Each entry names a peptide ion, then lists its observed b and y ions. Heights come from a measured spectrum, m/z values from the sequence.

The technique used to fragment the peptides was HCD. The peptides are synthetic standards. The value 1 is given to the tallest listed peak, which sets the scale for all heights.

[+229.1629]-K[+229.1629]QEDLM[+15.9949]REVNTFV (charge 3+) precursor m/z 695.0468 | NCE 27
* {118.086, 0.140} y1
* {265.155, 0.420} y2
* {294.218, 0.080} b1++
* {358.247, 0.100} b2++
* {422.768, 0.140} b3++
* {480.282, 1.000} b4++
* {536.824, 0.080} b5++
* {579.314, 0.140} y5
* {802.448, 0.120} b9++
* {859.469, 0.200} b10++
* {909.993, 0.340} b11++
* {983.527, 0.120} b12++
* {1124.577, 0.160} y9

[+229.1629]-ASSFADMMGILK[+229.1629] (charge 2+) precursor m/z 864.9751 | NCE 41
* {301.207, 0.320} b1
* {376.276, 0.790} y1
* {388.239, 0.250} b2
* {475.271, 0.310} b3
* {489.360, 0.380} y2
* {602.444, 0.070} y3
* {622.340, 0.270} b4
* {659.465, 0.190} y4
* {693.377, 0.150} b5
* {790.506, 0.120} y5
* {808.404, 1.000} b6
* {921.546, 0.160} y6
* {939.444, 0.310} b7
* {1036.573, 0.080} y7
* {1070.485, 0.150} b8
* {1107.610, 0.060} y8
* {1127.506, 0.310} b9
* {1240.590, 0.070} b10
* {1341.711, 0.040} y10
* {1353.674, 0.030} b11
* {1428.743, 0.030} y11

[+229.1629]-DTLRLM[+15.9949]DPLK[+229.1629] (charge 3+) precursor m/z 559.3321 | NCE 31
* {293.710, 0.010} y3++
* {345.197, 0.007} b1
* {358.219, 0.008} b4++
* {376.276, 0.018} y1
* {446.245, 0.003} b2
* {488.278, 0.002} b6++
* {489.360, 0.005} y2
* {545.792, 0.157} b7++
* {559.329, 1.000} b3
* {586.413, 0.166} y3
* {666.400, 0.008} y9++
* {701.440, 0.007} y4
* {1090.576, 0.002} b7

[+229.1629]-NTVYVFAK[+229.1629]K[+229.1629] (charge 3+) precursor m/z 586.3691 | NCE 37
* {344.213, 0.320} b1
* {367.270, 0.070} y2++
* {376.276, 1.000} y1
* {402.789, 0.130} y3++
* {445.261, 0.420} b2
* {476.323, 0.310} y4++
* {525.857, 0.160} y5++
* {544.329, 0.520} b3
* {607.389, 0.550} y6++
* {656.923, 0.310} y7++
* {691.416, 0.180} b8++
* {707.393, 0.430} b4
* {733.534, 0.160} y2
* {804.571, 0.260} y3
* {806.461, 0.260} b5
* {951.639, 0.220} y4
* {953.529, 0.120} b6
* {1024.567, 0.070} b7
* {1050.708, 0.120} y5
* {1213.771, 0.120} y6

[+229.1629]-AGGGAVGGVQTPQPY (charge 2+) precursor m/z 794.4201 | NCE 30
* {182.081, 0.060} y1
* {279.134, 1.000} y2
* {301.207, 0.070} b1
* {358.229, 0.020} b2
* {415.250, 0.030} b3
* {472.272, 0.040} b4
* {504.245, 0.100} y4
* {543.309, 0.280} b5
* {642.377, 0.320} b6
* {699.399, 0.150} b7
* {756.420, 0.560} b8
* {855.489, 0.810} b9
* {983.547, 0.240} b10
* {1084.595, 0.250} b11
* {1309.706, 0.120} b13

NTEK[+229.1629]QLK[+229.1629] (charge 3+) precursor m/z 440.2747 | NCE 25
* {216.098, 0.280} b2
* {351.703, 0.100} b4++
* {376.276, 1.000} y1
* {415.732, 0.100} b5++
* {472.274, 0.090} b6++
* {487.842, 0.590} y4++
* {489.360, 0.500} y2
* {552.363, 0.770} y5++
* {617.418, 0.350} y3
* {702.398, 0.070} b4

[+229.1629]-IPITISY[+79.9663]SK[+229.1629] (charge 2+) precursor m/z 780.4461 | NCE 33
* {343.254, 1.000} b1
* {376.276, 0.050} y1
* {440.307, 0.020} b2
* {463.308, 0.050} y2
* {504.254, 0.010} y6++
* {553.391, 0.080} b3
* {609.323, 0.120} y8++
* {654.439, 0.040} b4
* {706.337, 0.040} y3
* {767.523, 0.030} b5
* {793.369, 0.140} y4
* {854.555, 0.010} b6
* {906.453, 0.060} y5
* {1007.501, 0.090} y6
* {1120.585, 0.020} y7
* {1217.638, 0.480} y8

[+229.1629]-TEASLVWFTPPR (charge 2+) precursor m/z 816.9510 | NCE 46
* {175.119, 0.890} y1
* {272.172, 0.150} y2
* {331.218, 0.320} b1
* {369.224, 0.410} y3
* {460.260, 0.400} b2
* {470.272, 0.040} y4
* {531.298, 0.400} b3
* {617.341, 0.100} y5
* {618.330, 1.000} b4
* {731.414, 0.840} b5
* {803.420, 0.050} y6
* {830.482, 0.570} b6
* {902.488, 0.050} y7
* {1015.572, 0.030} y8
* {1016.561, 0.040} b7
* {1102.604, 0.040} y9
* {1173.641, 0.050} y10

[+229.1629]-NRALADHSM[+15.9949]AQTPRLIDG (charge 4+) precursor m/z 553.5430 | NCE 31
* {191.066, 0.353} y2
* {336.524, 0.177} b7+++
* {365.535, 0.529} b8+++
* {414.547, 0.706} b9+++
* {417.234, 0.059} y4
* {435.753, 1.000} b6++
* {438.226, 0.471} b10+++
* {450.251, 0.059} y8++
* {480.912, 0.471} b11+++
* {504.283, 0.765} b7++
* {514.595, 0.118} b12+++
* {547.799, 0.353} b8++
* {598.979, 0.177} b14+++
* {621.317, 0.235} b9++
* {636.674, 0.177} b15+++
* {656.835, 0.235} b10++
* {670.388, 0.941} y6
* {674.369, 0.353} b16+++
* {712.711, 0.177} b17+++
* {771.436, 0.647} y7
* {899.495, 0.294} y8
* {970.532, 0.235} y9